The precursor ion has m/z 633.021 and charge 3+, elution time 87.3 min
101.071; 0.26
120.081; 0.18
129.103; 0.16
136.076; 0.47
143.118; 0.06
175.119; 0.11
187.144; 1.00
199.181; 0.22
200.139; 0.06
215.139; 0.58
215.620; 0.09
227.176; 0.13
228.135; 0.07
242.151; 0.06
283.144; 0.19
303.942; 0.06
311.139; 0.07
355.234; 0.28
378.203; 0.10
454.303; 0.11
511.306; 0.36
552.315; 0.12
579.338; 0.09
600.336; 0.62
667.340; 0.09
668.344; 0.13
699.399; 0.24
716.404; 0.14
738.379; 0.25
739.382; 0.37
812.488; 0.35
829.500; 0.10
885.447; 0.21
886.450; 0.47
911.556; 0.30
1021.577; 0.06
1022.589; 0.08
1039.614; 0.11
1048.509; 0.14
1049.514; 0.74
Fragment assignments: 175.119 (y1); 716.404 (y6); 829.500 (y7); 120.081 (b2-H2O^2+); 739.382 (b13-H2O^2+); 101.071 (imm. Q)
Proposed sequence: KQEVDVQQLIQDAVKR
Probability correct: 60%
Not ruled out: none
Measured neutral mass: 1896.041 Da
Probable second peptide in the scan: LLQVLVPQVEK, charge 2, m/z 633.40; its peaks: 227.176 (b2); 355.234 (b3); 454.303 (b4); 600.336 (y5); 699.399 (y6); 812.488 (y7); 911.556 (y8); 1039.614 (y9)

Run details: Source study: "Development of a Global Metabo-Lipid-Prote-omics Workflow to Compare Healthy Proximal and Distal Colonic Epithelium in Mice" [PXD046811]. Taxon: Mus musculus. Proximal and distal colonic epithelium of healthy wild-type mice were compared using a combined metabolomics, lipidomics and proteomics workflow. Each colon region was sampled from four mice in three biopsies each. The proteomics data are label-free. The sample: genotype: wild type; health: healthy. Proteins were proteolysed with trypsin. Fragmentation was carried out by HCD, with Q Exactive HF-X as the instrument.